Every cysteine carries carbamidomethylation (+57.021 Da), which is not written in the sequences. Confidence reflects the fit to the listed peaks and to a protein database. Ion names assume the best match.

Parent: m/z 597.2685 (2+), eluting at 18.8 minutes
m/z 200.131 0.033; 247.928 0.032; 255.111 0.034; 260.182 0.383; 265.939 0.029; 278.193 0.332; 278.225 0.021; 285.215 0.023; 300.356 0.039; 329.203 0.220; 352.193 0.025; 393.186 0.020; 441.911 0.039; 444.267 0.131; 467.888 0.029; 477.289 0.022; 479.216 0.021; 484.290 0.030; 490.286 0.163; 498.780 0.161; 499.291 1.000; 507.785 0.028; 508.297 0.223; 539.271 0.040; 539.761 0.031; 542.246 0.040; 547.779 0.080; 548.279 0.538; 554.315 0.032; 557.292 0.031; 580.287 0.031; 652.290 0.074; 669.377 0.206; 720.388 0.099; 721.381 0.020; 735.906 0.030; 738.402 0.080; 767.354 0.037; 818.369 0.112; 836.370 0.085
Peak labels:
mz,ion
548.279,parent-H3PO4 2+
260.182,b2
278.193,y2
329.203,b3-H3PO4
669.377,y6-H3PO4
444.267,y4-H3PO4
818.369,b7-H3PO4
836.370,y7-H3PO4
652.290,b5
542.246,y4
767.354,y6
554.315,b5-H3PO4
Best hit: R(+6)PS(ph)PQPS(ph)PR(+6), 99%
Molecular formula: C31[13C]12H74N16O19P2 | Backbone bonds with an ion: 4 of 8 | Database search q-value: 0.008 | Protein match: Serine/arginine repetitive matrix protein 2 (SRRM2, Q9UQ35) | Position in protein: 2700-2708 | Taxon: Homo sapiens | Order not fixed by the main ion series: R1-P2, P4-Q5, P6-S7, P8-R9

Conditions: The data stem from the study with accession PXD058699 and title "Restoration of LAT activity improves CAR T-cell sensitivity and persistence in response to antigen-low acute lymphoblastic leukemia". The biological source of the sample is Homo sapiens. Sample details: strain: Jurkat (CD22BBz CAR clone) co-incubated with NALM6; material: cells; time: 15 min co-incubation; extract: phosphopeptides (TiO2 and Fe-NTA enrichment); fraction: high pH fraction 11. Proteins were subjected to digestion with trypsin. Which instrument and fragmentation? Q Exactive HF-X and HCD.